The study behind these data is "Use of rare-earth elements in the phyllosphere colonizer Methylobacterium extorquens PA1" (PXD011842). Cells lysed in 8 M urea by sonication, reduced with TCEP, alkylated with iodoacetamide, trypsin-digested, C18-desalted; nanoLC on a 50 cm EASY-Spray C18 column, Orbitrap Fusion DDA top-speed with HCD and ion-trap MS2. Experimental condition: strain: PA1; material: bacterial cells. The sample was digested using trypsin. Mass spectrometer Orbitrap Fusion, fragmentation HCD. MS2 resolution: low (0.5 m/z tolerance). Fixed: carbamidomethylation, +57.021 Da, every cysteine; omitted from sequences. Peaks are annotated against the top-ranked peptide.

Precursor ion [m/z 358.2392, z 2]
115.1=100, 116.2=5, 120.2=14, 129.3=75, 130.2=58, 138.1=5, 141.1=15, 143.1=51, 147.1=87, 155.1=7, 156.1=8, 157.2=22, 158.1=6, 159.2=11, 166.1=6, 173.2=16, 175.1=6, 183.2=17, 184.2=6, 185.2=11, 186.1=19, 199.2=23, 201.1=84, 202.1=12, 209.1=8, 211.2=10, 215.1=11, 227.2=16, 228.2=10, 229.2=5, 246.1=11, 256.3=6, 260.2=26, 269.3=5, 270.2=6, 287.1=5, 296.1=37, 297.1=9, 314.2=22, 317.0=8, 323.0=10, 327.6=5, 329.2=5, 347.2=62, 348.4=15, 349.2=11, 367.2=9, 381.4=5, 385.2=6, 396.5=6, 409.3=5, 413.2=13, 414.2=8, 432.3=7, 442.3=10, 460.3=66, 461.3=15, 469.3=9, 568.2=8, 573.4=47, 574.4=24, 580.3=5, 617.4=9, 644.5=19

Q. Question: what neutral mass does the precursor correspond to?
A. Taking the proton mass 1.00728 off the m/z and then multiplying by 2 gives 714.464 Da.

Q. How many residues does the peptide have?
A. Length: 7 residues.

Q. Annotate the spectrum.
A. a2 = 115.1 | b2 = 143.1 | y1 = 147.1 | b3 = 256.3 | y2 = 260.2 | y3-H2O = 329.2 | y3 = 347.2 | y4-H2O = 442.3 | y4 = 460.3 | y4 13C = 461.3 | y5 = 573.4 | y5 13C = 574.4 | y6 = 644.5

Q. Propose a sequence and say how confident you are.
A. AALLSIK
Confidence: 0.99
Alternatives: -

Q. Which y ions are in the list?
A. y1, y2, y3, y4, y5 and y6.